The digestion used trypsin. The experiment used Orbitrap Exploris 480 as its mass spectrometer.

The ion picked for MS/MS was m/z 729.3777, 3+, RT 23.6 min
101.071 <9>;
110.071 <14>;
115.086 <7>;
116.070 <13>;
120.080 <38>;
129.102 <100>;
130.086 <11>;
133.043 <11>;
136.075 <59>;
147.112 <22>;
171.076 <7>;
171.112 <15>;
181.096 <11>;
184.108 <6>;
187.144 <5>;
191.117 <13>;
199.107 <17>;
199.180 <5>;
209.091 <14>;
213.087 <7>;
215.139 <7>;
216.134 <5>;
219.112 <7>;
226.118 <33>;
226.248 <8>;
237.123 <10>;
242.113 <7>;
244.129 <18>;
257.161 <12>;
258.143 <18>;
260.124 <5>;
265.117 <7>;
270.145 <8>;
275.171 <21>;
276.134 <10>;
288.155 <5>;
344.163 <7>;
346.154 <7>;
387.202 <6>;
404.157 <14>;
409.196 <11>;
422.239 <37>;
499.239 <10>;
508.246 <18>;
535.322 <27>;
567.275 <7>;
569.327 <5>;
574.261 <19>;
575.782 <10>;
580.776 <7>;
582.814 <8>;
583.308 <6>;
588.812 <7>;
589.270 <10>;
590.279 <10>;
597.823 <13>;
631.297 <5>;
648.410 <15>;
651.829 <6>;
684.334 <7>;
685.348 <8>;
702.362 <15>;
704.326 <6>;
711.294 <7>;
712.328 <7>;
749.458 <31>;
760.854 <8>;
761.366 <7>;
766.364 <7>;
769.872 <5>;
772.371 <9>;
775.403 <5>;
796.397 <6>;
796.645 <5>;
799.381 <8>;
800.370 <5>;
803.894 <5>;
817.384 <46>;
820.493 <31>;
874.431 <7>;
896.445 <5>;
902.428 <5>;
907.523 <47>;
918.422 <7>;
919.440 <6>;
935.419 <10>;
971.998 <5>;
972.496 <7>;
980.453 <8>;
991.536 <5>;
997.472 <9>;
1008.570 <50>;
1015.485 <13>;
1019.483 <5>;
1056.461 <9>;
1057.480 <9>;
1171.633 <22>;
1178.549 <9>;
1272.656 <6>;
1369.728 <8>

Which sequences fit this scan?
DKC(cam)GKLDPTYTSATLLFQK
Probability: 0.99
Also possible: none

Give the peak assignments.
imm(Q) at 101.07; imm(F) at 120.08; y1-H2O at 129.10; y1-NH3 at 130.09; imm(C(cam)) at 133.04; imm(Y) at 136.08; y1 at 147.11; int PT-CO at 171.11; int PT-H2O at 181.10; int TL-CO at 187.14; int PT at 199.11; int DP at 213.09; int TL at 215.14; a2 at 216.13; b2-H2O at 226.12; int TY-CO at 237.12; int TSA-H2O at 242.11; b2 at 244.13; y2-H2O at 257.16; y2-NH3 at 258.14; int TSA at 260.12; int TY at 265.12; y2 at 275.17; int FQ at 276.13; int KC(cam)G at 346.15; b3 at 404.16; b7^2 at 409.20; y3 at 422.24; b9-H2O^2 at 499.24; b9^2 at 508.25; y4 at 535.32; b10-H2O^2 at 580.78; b5 at 589.27; b11-H2O^2 at 631.30; y5 at 648.41; b6 at 702.36; y6 at 749.46; b14-H2O^2 at 760.85; b7-H2O at 799.38; b7 at 817.38; y7 at 820.49; b16-NH3^2 at 874.43; y8 at 907.52; y17^2 at 972.00; y17^2+i at 972.50; y9-NH3 at 991.54; b9-H2O at 997.47; y9 at 1008.57; b9 at 1015.49; y10 at 1171.63; b10 at 1178.55; y12 at 1369.73

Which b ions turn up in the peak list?
b2, b3, b5, b6, b7, b9 and b10.